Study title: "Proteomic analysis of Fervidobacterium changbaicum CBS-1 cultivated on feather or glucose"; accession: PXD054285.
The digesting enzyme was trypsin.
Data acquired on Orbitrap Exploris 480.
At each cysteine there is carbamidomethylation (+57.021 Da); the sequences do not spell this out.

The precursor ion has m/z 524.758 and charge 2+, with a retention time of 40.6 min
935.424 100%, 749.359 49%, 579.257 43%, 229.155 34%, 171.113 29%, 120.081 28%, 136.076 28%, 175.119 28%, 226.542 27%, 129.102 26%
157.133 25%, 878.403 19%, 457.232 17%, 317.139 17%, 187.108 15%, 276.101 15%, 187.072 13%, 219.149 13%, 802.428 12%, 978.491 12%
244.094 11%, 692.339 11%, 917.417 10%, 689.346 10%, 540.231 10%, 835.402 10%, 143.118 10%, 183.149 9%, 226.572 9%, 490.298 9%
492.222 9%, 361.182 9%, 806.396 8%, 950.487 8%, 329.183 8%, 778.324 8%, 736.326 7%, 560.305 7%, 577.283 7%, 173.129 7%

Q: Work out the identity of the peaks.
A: y1 +R at 175.119; y3 +GE at 361.182; y4 +M at 492.222; y5 +S at 579.257; y6 +L at 692.339; y7 +G at 749.359; y8 +E at 878.403; y9 +G at 935.424; b2 +IG at 171.113; y9-H2O at 917.417; a2 at 143.118; GE internal at 187.072; GEG internal at 244.094; SMG internal at 276.101

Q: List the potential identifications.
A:
1. IGEGLSMGER [0.99]

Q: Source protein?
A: ABC transporter substrate-binding protein (CBS1_04840, A0ABX5QRL8), residues 382 to 391.

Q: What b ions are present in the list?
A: b2.

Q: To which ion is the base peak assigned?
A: The peak at m/z 935.424 comes from y9, that is, the last 9 residues (GEGLSMGER), charge 1+.